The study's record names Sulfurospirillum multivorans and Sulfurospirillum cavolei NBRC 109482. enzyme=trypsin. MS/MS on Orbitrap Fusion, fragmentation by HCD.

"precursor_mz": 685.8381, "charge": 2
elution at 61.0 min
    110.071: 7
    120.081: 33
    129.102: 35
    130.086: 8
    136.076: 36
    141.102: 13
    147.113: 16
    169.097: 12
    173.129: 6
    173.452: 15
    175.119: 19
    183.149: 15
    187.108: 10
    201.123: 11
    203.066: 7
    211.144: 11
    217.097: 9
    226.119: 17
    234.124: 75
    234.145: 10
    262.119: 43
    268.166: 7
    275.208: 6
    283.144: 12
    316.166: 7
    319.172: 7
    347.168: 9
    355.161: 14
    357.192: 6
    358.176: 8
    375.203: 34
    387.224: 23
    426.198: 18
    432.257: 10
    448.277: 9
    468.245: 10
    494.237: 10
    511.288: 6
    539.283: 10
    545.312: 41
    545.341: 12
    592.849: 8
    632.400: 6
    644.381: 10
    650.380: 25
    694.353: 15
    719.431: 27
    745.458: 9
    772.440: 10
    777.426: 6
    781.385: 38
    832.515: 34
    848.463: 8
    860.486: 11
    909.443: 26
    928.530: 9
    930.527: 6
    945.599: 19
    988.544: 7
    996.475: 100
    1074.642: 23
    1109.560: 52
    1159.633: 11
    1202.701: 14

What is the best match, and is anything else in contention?
NFLSQSSLFGDR
Confidence: 0.99

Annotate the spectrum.
120.081 is immonium F, 173.129 is int(LS-CO), 175.119 is y1, 201.123 is int(LS), 234.124 is a2, 262.119 is b2, 347.168 is y3, 357.192 is b3-H2O, 358.176 is b3-NH3, 375.203 is b3, 494.237 is y4, 694.353 is y6, 781.385 is y7, 909.443 is y8, 996.475 is y9, 1109.560 is y10
Probable co-eluting peptide: APQEIISALTLSK (2+, m/z 685.90): 147.113 is y1, 169.097 is b2, 234.145 is y2, 426.198 is b4, 448.277 is y4, 539.283 is b5, 632.400 is y6, 719.431 is y7, 832.515 is y8, 945.599 is y9, 1074.642 is y10, 1202.701 is y11